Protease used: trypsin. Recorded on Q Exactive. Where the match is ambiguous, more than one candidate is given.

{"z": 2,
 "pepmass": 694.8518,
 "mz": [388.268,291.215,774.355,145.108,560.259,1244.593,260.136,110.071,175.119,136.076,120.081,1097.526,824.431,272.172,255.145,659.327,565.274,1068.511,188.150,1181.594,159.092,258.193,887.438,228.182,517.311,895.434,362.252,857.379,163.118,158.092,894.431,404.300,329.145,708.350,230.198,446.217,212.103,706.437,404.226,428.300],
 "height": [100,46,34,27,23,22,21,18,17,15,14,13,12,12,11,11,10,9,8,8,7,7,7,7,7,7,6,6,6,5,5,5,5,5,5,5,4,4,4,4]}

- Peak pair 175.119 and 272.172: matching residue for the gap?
  They sit 97.053 apart, and that matches proline (P) (residue mass 97.053).

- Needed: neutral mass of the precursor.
  The value is 1387.689 Da, the product of (m/z − 1.00728) and 2.

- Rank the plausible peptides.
  [iTRAQ4plex]-FSADEYFIPR (0.99)

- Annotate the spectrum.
  intact tag = 145.11, y1 = 175.12, Y immonium = 136.08, F immonium = 120.08, y9 = 1097.53, y6 = 824.43, y2 = 272.17, y2-NH3 = 255.15, b4 = 565.27, b6 = 857.38, y1-NH3 = 158.09

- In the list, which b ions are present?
  b4 and b6.

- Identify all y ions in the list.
  y1, y2, y6 and y9.

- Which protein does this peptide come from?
  Protein archease (Zbtb8os, Q505B7), residues 100 to 109.